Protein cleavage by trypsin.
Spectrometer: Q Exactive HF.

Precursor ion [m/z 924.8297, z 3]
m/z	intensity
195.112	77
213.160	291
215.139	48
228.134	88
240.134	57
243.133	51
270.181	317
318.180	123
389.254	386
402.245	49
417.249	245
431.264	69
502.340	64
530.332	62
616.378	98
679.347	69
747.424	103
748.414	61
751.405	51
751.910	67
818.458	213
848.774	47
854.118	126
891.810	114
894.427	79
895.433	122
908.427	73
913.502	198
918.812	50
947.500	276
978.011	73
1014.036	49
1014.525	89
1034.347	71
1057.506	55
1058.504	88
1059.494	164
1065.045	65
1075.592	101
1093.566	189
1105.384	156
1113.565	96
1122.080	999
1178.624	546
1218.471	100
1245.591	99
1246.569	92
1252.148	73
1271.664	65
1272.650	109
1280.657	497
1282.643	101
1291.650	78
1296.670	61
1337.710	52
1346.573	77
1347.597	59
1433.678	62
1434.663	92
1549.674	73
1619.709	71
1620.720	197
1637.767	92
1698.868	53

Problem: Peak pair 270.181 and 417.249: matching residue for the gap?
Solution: Gap 147.068: phenylalanine (F), residue mass 147.068.

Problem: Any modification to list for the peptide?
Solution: The answer is no.

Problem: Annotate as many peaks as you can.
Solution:
402.245 → y3
616.378 → y5
747.424 → y6
818.458 → y7
1075.592 → y9
1291.650 → y11
751.405 → y13^2+
1014.525 → y18^2+
1065.045 → y19^2+
1093.566 → y20^2+
1122.080 → y21^2+
1178.624 → y22^2+
1252.148 → y23^2+
1280.657 → y24^2+
891.810 → y25^3+
213.160 → b2
270.181 → b3
417.249 → b4
530.332 → b5
947.500 → b10
1271.664 → b13
913.502 → b18^2+
978.011 → b19^2+
1113.565 → y21-17^2+
389.254 → a4
502.340 → a5
918.812 → precursor-18^3+
215.139 → int. TI
228.134 → int. LN
318.180 → int. LGF
431.264 → int. LGFI
751.910 → y13^2+ 13C

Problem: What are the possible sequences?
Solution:
  VLGFIGGTSDRPAPISEKEAMTILNR (confidence 99%)